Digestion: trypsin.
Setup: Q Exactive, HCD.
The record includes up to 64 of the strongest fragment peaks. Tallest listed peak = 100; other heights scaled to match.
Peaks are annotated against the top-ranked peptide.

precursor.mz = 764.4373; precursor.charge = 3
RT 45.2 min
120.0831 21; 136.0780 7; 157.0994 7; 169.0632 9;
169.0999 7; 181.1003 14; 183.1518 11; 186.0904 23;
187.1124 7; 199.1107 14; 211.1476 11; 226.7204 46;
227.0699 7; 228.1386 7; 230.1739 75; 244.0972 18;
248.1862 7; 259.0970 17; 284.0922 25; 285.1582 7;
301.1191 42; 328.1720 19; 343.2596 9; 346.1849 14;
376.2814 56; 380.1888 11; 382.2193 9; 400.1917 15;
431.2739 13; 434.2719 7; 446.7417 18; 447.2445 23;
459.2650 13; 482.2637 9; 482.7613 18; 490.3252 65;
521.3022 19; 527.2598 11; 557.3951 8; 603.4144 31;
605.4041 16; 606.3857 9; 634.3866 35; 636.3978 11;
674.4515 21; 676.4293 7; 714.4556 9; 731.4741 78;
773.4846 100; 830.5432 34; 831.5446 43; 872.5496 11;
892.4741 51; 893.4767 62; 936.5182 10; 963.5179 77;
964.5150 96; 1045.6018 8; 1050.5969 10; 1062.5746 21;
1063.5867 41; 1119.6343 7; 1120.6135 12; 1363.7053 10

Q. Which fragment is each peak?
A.
ion	m/z
y5	731.47
b7	963.52
cleaved tag	230.17
y2	490.33
y1	376.28
b6	892.47
internal GQD	301.12
b4	634.39
y6	830.54
y3	603.41
y4	674.45
immonium F	120.08
b8	1062.57
b3	521.30
internal VGQD	400.19
a4	606.39
y5-NH3	714.46
internal AVG	228.14
b2	434.27
internal VGQ	285.16

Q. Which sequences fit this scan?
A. {"[+229.1629]-GFSIEEAVGQDVVGALNK[+229.1629]": "99%"}